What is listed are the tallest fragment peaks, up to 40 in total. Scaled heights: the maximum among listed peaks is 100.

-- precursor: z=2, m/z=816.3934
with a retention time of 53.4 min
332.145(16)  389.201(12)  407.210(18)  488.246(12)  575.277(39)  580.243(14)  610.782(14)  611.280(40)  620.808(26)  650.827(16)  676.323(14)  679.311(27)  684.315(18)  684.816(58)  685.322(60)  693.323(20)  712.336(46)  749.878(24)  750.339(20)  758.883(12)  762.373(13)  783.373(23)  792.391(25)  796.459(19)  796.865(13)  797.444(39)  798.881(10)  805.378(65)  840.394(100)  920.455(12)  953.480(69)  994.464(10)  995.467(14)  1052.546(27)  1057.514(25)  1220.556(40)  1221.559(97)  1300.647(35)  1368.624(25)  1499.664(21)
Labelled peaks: {"y3": 332.15, "y4": 488.25, "y5": 575.28, "b5": 580.24, "y12^2": 620.81, "b12^2": 650.83, "y13-18^2": 676.32, "b6": 679.31, "y13^2": 685.32, "y6": 712.34, "b14^2": 749.88, "y7": 783.37, "b7": 792.39, "y8": 840.39, "b9": 920.46, "y9": 953.48, "y10": 1052.55, "b10": 1057.51, "b12": 1300.65}
Assignment: VYEGMVIGAHSRPTD
Assignment confidence: secure
Lower-ranked matches: none
Mods: none; Chemical formula: C70H110N20O23S; Calculated mass: 1630.7773 Da; Precursor mass error: -3.1 ppm; Matched intensity: 52%; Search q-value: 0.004; Neutral mass: 1630.772 Da; Peptide ends: one end was not made by the enzyme; Order not fixed by the main ion series: V1-Y2, G4-M5, P13-T14

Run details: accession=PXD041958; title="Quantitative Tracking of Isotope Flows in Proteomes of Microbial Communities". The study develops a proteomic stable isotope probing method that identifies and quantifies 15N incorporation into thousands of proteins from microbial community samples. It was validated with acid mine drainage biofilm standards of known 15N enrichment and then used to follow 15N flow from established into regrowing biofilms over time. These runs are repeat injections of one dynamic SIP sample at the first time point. The sample: organism: acid mine drainage microbial community; material: biofilm; time: time point 0; setting: laboratory bioreactor, 40 °C, aerobic. Cleaved with trypsin. Fragmentation: CID; instrument: LTQ Orbitrap Velos.